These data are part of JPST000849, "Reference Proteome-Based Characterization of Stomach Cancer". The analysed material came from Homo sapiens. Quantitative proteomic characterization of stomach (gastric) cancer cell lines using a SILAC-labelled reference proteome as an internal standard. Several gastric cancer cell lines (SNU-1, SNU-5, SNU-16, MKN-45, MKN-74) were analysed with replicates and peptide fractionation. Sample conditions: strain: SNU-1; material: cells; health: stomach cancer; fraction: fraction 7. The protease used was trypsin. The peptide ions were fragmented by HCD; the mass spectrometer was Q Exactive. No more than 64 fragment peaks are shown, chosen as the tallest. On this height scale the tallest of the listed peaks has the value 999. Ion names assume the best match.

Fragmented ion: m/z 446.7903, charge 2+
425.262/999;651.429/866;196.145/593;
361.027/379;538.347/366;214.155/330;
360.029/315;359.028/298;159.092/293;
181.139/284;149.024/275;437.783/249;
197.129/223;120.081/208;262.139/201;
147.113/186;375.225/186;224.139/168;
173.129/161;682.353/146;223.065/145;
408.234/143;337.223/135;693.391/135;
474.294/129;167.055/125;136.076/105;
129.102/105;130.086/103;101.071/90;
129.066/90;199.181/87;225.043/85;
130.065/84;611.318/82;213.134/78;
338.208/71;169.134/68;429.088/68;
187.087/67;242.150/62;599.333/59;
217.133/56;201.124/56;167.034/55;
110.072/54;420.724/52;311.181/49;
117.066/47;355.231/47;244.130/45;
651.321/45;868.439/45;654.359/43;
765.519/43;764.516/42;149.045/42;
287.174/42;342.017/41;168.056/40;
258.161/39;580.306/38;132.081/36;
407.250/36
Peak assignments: 425.262: y3 +LHR | 538.347: y4 +L | 651.429: y5 +I | 764.516: y6 +L | 242.150: b2 +QL | 355.231: b3 +I | 407.250: y3-H2O | 408.234: y3-NH3 | 224.139: b2-H2O | 337.223: b3-H2O | 338.208: b3-NH3 | 101.071: a1 | 214.155: a2 | 437.783: precursor-H2O²⁺ | 110.072: imm H
Call: QLILLHR (strong)
Modifications: none | Elemental formula: C41H73N13O9 | Monoisotopic mass: 891.5654 Da | Mass error: +0.7 ppm | Bond coverage: 4 of 6 | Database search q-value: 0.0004 | Source protein: Patatin-like phospholipase domain-containing protein 7 (PNPLA7, Q6ZV29) | Stretches of unproven order: L5-R7